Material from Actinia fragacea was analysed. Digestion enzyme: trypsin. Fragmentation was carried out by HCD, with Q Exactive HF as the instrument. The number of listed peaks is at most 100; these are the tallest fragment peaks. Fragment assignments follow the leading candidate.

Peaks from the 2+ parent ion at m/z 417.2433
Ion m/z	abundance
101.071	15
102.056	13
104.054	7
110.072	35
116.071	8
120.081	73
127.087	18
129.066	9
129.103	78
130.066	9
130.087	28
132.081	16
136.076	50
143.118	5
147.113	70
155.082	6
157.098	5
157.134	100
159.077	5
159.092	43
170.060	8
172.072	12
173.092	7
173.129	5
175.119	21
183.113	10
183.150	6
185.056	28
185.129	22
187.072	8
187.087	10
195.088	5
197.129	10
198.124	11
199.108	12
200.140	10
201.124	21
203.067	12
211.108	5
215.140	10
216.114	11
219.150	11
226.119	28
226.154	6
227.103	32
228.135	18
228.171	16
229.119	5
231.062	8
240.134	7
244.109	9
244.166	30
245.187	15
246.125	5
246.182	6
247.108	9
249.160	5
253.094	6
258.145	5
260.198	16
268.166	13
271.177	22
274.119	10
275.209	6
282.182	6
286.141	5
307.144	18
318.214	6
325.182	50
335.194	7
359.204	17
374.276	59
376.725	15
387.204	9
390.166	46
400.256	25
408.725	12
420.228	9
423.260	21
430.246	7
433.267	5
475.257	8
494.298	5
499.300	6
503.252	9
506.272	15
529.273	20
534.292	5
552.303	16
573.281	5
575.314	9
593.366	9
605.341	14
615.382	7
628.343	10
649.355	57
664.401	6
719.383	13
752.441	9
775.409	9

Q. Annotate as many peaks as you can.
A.
imm(E)	102.056
y1-H2O	129.103
y1-NH3	130.087
imm(Y)	136.076
y1	147.113
a2	157.134
b2	185.129
y2	260.198
b3	282.182
y5++	325.182
internal-PEY	390.166
y3	423.260
internal-LPEY	503.252
y4-H2O	534.292
y4	552.303
y5	649.355

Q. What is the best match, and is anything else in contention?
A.
- ALPEYLK (prob. 90%)

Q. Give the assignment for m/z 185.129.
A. That peak, m/z 185.129, is b2: the first 2 residues (AL), charge 1+.

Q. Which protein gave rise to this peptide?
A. Uncharacterized protein LOC116302554 (LOC116302554, A0A6P8IME2, Actinia tenebrosa), residues 39 to 45.

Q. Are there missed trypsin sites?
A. Missed cleavages: none.